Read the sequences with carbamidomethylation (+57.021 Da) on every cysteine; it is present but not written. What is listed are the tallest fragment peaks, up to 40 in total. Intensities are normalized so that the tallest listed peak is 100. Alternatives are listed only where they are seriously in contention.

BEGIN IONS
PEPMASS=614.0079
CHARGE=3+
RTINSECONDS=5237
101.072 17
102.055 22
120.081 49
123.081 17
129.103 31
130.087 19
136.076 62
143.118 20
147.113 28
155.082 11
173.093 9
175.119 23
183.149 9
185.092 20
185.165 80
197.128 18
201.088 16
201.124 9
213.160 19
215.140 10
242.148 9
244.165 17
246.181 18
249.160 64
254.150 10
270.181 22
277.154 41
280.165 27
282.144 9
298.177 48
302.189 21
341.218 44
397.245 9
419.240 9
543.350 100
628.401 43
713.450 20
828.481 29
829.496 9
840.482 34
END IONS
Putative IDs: {"LVGALEEATQDGIPSLVK": "good"}
Chemical formula: C81H138N20O28
Monoisotopic mass: 1838.9989 Da
Backbone bonds with an ion: 8 of 17
Protein: UDP-Glucose-Pyrophosphorylase/Phosphoglucomutase (UGP/PGM, B7GE51)
Protein's organism: Phaeodactylum tricornutum
Neutral mass: 1839.002 Da
Stretches of unproven order: L1-V2, L5-Q10, G12-I13, P14-L16
Ion assignments: 147.113 y1 +K; 246.181 y2 +V; 543.350 y5 +PSL; 713.450 y7 +GI; 828.481 y8 +D; 213.160 b2 +LV; 270.181 b3 +G; 341.218 b4 +A; 129.103 y1-H2O; 130.087 y1-NH3; 215.140 y4-NH3^2; 185.165 a2; 242.148 internal GAL; 280.165 internal IPS-H2O; 298.177 internal IPS; 397.245 internal PSLV; 101.072 immonium Q; 102.055 immonium E

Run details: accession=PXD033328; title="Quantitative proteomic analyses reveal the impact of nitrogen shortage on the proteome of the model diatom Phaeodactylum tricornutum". Sample from Phaeodactylum tricornutum. Sample details: strain: Pt1 CCMP2561; material: cells; time: 7 days. The digest was prepared with trypsin. Acquired on Q Exactive HF with HCD.